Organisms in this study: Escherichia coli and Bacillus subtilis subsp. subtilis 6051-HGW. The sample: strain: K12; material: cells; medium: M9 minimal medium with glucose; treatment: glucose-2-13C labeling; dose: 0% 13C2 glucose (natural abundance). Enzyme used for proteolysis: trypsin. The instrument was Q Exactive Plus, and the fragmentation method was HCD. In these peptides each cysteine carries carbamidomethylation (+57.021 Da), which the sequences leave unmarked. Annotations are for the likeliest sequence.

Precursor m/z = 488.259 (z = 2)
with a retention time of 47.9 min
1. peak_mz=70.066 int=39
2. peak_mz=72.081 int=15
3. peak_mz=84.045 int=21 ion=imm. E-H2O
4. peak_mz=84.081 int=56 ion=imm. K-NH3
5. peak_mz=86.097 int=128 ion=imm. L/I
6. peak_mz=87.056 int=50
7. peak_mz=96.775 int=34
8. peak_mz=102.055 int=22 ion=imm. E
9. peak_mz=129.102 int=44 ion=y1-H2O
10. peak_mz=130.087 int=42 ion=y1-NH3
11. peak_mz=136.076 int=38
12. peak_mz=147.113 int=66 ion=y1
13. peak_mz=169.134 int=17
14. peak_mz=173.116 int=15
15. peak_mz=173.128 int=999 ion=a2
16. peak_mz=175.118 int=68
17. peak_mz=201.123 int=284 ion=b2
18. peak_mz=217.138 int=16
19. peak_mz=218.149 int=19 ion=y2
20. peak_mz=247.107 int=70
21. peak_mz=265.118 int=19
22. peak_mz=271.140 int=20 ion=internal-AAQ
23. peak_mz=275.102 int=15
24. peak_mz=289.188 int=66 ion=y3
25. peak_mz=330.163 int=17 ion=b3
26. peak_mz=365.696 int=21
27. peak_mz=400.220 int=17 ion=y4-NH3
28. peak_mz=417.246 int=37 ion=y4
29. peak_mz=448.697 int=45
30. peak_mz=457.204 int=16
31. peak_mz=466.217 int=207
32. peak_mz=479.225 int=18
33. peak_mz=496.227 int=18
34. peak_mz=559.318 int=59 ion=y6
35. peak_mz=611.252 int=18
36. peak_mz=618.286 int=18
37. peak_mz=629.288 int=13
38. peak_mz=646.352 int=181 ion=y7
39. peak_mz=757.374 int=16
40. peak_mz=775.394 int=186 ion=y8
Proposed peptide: SLESAAQAAK 0.99
PTMs: none; Elemental formula: C40H70N12O16; Calculated monoisotopic mass: 974.5033 Da; Share of listed intensity explained: 74%; Bonds covered: 7 of 9; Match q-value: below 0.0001; From protein: S-adenosylmethionine:tRNA ribosyltransferase-isomerase (queA, P0A7G0); Residues: 260-269; Species: Escherichia coli; Measured neutral mass: 974.503 Da; Order not fixed by the main ion series: S1-L2